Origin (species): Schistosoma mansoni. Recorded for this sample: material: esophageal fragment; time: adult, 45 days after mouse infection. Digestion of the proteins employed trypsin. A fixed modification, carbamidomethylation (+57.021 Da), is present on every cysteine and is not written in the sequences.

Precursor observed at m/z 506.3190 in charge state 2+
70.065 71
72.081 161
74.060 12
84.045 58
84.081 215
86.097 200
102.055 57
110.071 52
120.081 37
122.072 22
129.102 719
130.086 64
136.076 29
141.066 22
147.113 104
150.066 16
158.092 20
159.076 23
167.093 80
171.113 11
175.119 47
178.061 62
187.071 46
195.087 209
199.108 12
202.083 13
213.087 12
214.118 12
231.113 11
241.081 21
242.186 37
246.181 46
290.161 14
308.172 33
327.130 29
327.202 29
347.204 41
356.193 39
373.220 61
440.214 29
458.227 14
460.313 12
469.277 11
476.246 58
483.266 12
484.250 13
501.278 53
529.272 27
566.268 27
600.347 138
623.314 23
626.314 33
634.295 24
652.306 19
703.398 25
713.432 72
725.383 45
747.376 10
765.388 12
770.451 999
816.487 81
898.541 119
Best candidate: IKGLVQPTR, probability 0.99
Mods: none
Molecular formula: C45H82N14O12
Calculated monoisotopic mass: 1010.6237 Da
Precursor error: -0.2 ppm
Bonds covered: 7 of 8
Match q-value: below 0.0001
Observed mass: 1010.623 Da
Assignments:
  70.065 P immonium
  72.081 V immonium
  74.060 T immonium
  84.045 Q-NH3 immonium
  84.081 K-NH3 immonium
  86.097 L/I immonium
  158.092 y1-NH3+
  171.113 int. GL
  175.119 y1+
  199.108 int. PT
  242.186 b2+
  356.193 y3-NH3+
  373.220 y3+
  483.266 y4-H2O+
  484.250 y4-NH3+
  501.278 y4+
  600.347 y5+
  713.432 y6+
  770.451 y7+
  898.541 y8+